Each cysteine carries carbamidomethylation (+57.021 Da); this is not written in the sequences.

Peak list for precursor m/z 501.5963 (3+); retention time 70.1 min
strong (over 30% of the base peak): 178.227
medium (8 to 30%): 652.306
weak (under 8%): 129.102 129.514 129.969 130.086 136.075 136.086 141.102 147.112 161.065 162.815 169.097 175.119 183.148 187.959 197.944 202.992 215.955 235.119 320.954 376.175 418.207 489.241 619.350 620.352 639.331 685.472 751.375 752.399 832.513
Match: HPVSAFLVYANER
Est. probability: 99%
Competing matches: none in contention
Modified residues: none
Elemental formula: C69H103N19O19
Calculated mass: 1501.7678 Da
Error: -0.5 ppm
Intensity explained: 20%
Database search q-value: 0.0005
Measured neutral mass: 1501.767 Da
Marked peaks: 136.075 imm(Y); 175.119 y1; 235.119 b2; 418.207 y3; 489.241 y4; 639.331 b6; 652.306 y5; 751.375 y6

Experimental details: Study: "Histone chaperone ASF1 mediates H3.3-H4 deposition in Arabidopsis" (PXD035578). This one is from Arabidopsis thaliana. Sample conditions: strain: Col-0; method: IP-MS, 140 min gradient, Orbitrap. For digestion, trypsin was used. The fragments were produced by HCD.